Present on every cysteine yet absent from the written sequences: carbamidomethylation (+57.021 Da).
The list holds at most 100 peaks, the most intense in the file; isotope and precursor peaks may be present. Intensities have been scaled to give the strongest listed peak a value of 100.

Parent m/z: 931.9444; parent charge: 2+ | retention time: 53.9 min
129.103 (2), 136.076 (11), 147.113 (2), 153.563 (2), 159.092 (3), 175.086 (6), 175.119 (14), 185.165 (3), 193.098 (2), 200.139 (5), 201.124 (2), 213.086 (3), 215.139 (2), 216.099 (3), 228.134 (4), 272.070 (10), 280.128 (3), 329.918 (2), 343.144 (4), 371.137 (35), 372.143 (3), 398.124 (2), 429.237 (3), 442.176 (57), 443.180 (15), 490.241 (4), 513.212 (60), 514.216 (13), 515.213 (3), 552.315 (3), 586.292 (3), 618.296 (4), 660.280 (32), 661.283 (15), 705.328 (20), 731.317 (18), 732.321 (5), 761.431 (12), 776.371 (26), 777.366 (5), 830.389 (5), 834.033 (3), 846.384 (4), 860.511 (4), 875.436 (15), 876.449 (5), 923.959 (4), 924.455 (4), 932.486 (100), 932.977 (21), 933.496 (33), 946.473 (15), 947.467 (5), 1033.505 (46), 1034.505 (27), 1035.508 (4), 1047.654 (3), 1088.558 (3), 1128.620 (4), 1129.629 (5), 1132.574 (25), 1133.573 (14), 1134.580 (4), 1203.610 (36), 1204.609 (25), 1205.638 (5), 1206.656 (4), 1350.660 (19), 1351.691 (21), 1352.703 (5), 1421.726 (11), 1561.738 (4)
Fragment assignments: 513.212 -> b(5), 442.176 -> b(4), 1033.505 -> y(9), 1203.610 -> y(11), 371.137 -> b(3), 660.280 -> b(6), 1034.505 -> y(9) 13C, 776.371 -> y(6), 1132.574 -> y(10), 1204.609 -> y(11) 13C, 705.328 -> y(5), 731.317 -> b(7), 875.436 -> y(7), 661.283 -> b(6) 13C, 443.180 -> b(4) 13C, 946.473 -> y(8), 175.119 -> y(1), 1133.573 -> y(10) 13C, 514.216 -> b(5) 13C, 1421.726 -> y(13), 272.070 -> b(2), 830.389 -> b(8), 732.321 -> b(7) 13C, 490.241 -> y(3), 343.144 -> a(3), 618.296 -> y(4), 1134.580 -> y(10) 13C2, 1035.508 -> y(9) 13C2, 159.092 -> imm(W), 372.143 -> b(3) 13C, 216.099 -> internal SQ
Possible identities: {"[Gln->pyro-Glu]-QCVAAFAVSAVASQWER": "99%"}
PTMs: cyclisation to pyroglutamate on the N-terminus
Chemical formula: C82H123N23O25S
Calculated mass: 1861.8781 Da
Error: -2.1 ppm
Share of listed intensity explained: 63%
Bonds covered: 14 of 16
Taxon: Homo sapiens
Neutral mass: 1861.874 Da

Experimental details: In terms of species, the sample is from Homo sapiens. Experimental condition: run type: fraction series; strain: Hep3B; material: cells; health: hepatocellular carcinoma; method: Q Exactive, data-dependent LC-MS/MS; fraction: fraction 16. Fragmentation | HCD.